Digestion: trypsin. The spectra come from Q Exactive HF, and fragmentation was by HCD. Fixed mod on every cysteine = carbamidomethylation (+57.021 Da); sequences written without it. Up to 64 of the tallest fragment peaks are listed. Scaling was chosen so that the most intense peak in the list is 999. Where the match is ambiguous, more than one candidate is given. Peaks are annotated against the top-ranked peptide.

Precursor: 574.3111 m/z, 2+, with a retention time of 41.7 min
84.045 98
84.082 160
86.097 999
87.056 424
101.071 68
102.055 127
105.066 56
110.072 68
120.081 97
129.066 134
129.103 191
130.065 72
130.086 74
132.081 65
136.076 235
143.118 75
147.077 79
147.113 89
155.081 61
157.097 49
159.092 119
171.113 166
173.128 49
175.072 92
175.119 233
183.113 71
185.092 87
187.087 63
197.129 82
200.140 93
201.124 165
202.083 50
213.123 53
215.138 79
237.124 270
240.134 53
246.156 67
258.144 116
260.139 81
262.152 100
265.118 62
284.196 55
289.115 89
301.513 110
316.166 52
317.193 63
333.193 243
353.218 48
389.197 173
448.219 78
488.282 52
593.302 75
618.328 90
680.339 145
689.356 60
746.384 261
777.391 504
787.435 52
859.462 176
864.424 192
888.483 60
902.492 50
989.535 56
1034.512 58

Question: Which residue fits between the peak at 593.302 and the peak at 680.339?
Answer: For a gap of 87.037, the match is serine (S), with residue mass 87.032.

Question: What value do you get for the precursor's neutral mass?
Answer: The expression (m/z − 1.00728) × 2 evaluates to 1146.608 Da.

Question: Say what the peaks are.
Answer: 175.12 y1 +R; 246.16 y2 +A; 317.19 y3 +A; 593.30 y5 +FE; 680.34 y6 +S; 777.39 y7 +P; 389.20 y7++; 864.42 y8 +S; 1034.51 y10 +GL; 171.11 b2 +LG; 284.20 b3 +L; 353.22 b4-H2O; 143.12 a2; 240.13 int(GLS-H2O); 258.14 int(GLS); 84.05 imm E-H2O; 86.10 imm L/I; 102.06 imm E; 120.08 imm F

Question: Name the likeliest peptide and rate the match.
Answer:
1) LGLSPSFEAAR - 99%
Probable second peptide in the scan: SSNLGAGLDWK/2 at m/z 574.29, with 147.11 y1; 175.07 b2; 289.12 b3; 333.19 y2; 448.22 y3; 618.33 y5; 746.38 y7; 859.46 y8